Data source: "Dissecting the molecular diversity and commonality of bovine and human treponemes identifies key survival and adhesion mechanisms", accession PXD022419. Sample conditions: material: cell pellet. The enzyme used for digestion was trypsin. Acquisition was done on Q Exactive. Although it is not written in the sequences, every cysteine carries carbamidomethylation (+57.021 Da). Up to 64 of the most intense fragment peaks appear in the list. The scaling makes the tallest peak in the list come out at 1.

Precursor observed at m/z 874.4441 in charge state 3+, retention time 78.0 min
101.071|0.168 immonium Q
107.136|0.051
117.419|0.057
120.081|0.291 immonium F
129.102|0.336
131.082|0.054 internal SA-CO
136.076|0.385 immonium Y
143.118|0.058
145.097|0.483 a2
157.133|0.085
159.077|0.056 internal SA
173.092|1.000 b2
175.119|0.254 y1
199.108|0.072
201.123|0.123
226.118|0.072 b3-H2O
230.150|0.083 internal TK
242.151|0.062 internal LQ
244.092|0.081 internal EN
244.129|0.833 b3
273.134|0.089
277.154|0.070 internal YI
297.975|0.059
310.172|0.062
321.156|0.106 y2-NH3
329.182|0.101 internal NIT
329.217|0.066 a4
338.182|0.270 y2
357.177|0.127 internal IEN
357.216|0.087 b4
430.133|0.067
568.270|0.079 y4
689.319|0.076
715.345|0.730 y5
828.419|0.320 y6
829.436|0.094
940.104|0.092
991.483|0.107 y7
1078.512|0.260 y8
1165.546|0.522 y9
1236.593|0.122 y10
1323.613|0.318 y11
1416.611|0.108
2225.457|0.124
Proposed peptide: TAAIENITKDLQSASSYIFTEYR
Confidence: 0.99
Alternatives: none in contention
Formula: C116H181N29O40
Calculated monoisotopic mass: 2620.3021 Da
Precursor error: +3.2 ppm
Intensity explained: 82%
Bond coverage: 13 of 22
Protein match: Large ribosomal subunit protein uL10 (rplJ, A0A0B7GYU5)
Neutral mass: 2620.310 Da